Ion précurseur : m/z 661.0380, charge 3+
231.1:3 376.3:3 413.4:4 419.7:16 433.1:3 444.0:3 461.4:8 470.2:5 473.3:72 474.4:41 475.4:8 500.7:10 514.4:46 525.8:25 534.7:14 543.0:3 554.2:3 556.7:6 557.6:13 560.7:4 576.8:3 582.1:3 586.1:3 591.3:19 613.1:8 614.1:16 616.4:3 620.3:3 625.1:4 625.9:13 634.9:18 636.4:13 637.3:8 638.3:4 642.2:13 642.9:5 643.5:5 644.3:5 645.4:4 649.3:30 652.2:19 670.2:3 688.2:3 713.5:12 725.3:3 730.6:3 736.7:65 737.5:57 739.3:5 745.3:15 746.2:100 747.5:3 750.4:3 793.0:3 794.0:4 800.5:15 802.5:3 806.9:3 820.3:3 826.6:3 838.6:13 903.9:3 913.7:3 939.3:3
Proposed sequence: [+229.1629]-MAPPLVTQ[+0.9840]LSAQPEIR (good, 90%)
PTMs: a TMT 6/10/11-plex tag on the N-terminus and deamidation on Q8; Molecular formula: C85[13C]4H150N21[15N]O26S; Explained intensity: 24%; Backbone bonds with an ion: 6 of 15; Observed mass: 1980.092 Da; Residues the ladder does not order: M1-V6, T7-Q8, P13-R16
Labelled peaks: [(514.4, "y4"), (525.8, "b8-H2O²⁺"), (534.7, "b8²⁺"), (591.3, "b9²⁺"), (625.9, "b10-H2O²⁺"), (634.9, "b10²⁺"), (642.2, "y5"), (713.5, "y6"), (800.5, "y7"), (838.6, "b6"), (913.7, "y8")]

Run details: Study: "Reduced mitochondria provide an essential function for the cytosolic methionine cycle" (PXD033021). organism=Paratrimastix pyriformis. Conditions of this sample: material: cells; tmt channels: differential centrifugation subcellular fractions (LOPIT). Protein digestion was performed with trypsin. For these measurements the instrument was Orbitrap Fusion and fragmentation was done by CID. Fragment masses are of low resolution, good to about 0.5 m/z.